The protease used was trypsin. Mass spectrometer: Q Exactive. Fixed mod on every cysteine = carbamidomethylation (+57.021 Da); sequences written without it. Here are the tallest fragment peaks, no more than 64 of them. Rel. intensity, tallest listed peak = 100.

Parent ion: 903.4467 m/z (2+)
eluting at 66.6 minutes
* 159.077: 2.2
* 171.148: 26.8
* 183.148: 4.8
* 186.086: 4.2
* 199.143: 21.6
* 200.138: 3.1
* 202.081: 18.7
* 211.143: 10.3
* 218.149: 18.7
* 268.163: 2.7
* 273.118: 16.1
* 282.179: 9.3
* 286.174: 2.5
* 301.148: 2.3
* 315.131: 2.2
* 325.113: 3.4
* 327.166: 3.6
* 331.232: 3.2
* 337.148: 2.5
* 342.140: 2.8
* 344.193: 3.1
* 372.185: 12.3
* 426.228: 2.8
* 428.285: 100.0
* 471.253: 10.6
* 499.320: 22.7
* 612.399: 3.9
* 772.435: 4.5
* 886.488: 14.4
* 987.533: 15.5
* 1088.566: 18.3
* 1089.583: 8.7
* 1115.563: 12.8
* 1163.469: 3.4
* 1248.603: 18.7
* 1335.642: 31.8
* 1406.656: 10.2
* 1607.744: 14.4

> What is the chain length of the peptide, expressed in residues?
Number of residues: 17.

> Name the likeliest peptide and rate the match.
LVSNGSCTTNCLAPLAK - 0.99

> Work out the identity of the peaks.
183.148 internal PL-CO
200.138 y2-H2O
202.081 internal SN
211.143 internal PL
218.149 y2
282.179 b3-H2O
301.148 internal VSN
331.232 y3
428.285 y4
471.253 b5
499.320 y5
612.399 y6
772.435 y7
987.533 y9
1088.566 y10
1248.603 y11
1335.642 y12

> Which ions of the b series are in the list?
b5.

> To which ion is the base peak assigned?
m/z 428.285, ion y4, the last 4 residues (PLAK), charge 1+.

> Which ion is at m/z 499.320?
m/z 499.320, ion y5, the last 5 residues (APLAK), charge 1+.

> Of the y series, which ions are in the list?
y2, y3, y4, y5, y6, y7, y9, y10, y11 and y12.